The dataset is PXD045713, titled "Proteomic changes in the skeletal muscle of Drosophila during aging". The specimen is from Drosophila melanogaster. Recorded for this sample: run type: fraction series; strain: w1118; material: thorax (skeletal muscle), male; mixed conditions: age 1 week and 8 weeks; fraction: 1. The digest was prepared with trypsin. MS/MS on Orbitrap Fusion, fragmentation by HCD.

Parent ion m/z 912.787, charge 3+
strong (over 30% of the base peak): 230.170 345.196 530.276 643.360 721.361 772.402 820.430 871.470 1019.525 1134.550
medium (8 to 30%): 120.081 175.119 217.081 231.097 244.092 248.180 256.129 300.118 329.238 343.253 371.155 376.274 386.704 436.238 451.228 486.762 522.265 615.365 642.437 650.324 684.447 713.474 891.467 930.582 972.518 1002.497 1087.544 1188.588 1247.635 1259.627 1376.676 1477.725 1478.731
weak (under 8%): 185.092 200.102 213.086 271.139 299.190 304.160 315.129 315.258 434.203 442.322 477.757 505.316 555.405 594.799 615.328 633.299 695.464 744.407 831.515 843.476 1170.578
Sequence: (tmt)-DGQIEVTDTATELDQAVAQAFER
Estimated confidence: almost certain, 99%
Close rivals: n/a
Modified residues: a TMT 6/10/11-plex tag on the N-terminus | Chemical formula: C113[13C]4H187N30[15N]O44 | Monoisotopic mass: 2735.3453 Da | Share of listed intensity explained: 77% | Bonds covered: 21 of 22 | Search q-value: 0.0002 | Residues the ladder does not order: G2-Q3
Peak labels:
ion	m/z
imm F	120.081
y1+	175.119
internal-QA	200.102
internal-TE-H2O	213.086
internal-TD	217.081
intact tag	230.170
internal-TE	231.097
internal-DQ	244.092
internal-AQA	271.139
y2+	304.160
internal-DQA	315.129
b1+	345.196
y3-NH3+	434.203
y3+	451.228
y4+	522.265
b3+	530.276
a4+	615.365
y5-NH3+	633.299
b4+	643.360
y5+	650.324
y6+	721.361
a5+	744.407
b5+	772.402
y7+	820.430
a6+	843.476
b6+	871.470
y8+	891.467
b7+	972.518
y9-NH3+	1002.497
y9+	1019.525
b8+	1087.544
y10+	1134.550
b9-H2O+	1170.578
b9+	1188.588
y11+	1247.635
b10+	1259.627
y12+	1376.676
y13+	1477.725
y13+ M+1	1478.731